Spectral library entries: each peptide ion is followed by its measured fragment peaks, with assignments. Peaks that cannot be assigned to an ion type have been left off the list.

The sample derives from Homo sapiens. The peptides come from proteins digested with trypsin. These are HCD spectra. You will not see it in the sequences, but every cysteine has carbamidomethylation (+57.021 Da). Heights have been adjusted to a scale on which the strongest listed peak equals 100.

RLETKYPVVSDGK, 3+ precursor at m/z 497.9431
129.102  83% = y1-18
129.111  7% = a1
130.086  28% = y1-17
136.076  85% = Imm-Y
147.113  24% = y1
169.134  46% = PV-28 internal
186.123  27% = y2-18
187.108  9% = y2-17
197.128  33% = PV internal
204.134  100% = y2
319.163  7% = y3
351.196  26% = y7^2
359.155  5% = VSDG internal
387.218  36% = b6-18^2
396.223  30% = b6^2
399.234  26% = b3
406.192  32% = y4
500.279  13% = b4
505.262  46% = y5
604.326  23% = y6
611.350  7% = b5-17
628.377  68% = b5
701.383  67% = y7
Estimated probability: 99%

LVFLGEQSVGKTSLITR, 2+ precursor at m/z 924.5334
120.081  16% = Imm-F
175.120  21% = y1
185.165  28% = a2
213.160  37% = b2
233.165  10% = FL-28 internal
259.140  3% = y2-17
261.160  9% = FL internal
276.167  27% = y2
300.157  4% = LGE internal
315.130  4% = GEQ internal
318.182  9% = FLG internal
360.229  66% = b3
372.228  3% = y3-17
389.252  24% = y3
417.253  4% = VFLG internal
428.215  4% = LGEQ internal
445.321  7% = a4
447.225  10% = FLGE internal
473.314  11% = b4
502.339  14% = y4
530.334  6% = b5
589.368  28% = y5
595.351  4% = y11^2
631.382  7% = a6
659.378  18% = b6
688.378  10% = y13^2
690.417  49% = y6
744.925  8% = y14^2
745.425  9% = y14^2 iso1
769.431  3% = b7-18
787.441  15% = b7
809.456  3% = y15-18^2
818.466  29% = y15^2
856.456  9% = b8-18
874.474  9% = b8
875.534  100% = y8
915.527  8% = p-18^2
955.527  8% = b9-18
973.544  7% = b9
974.603  32% = y9
1061.638  45% = y10
1172.658  6% = y11-17
1189.689  30% = y11
1259.699  7% = b12
1318.742  10% = y12
1358.739  4% = y13-17
1375.760  47% = y13
1488.847  3% = y14
Estimated probability: 99%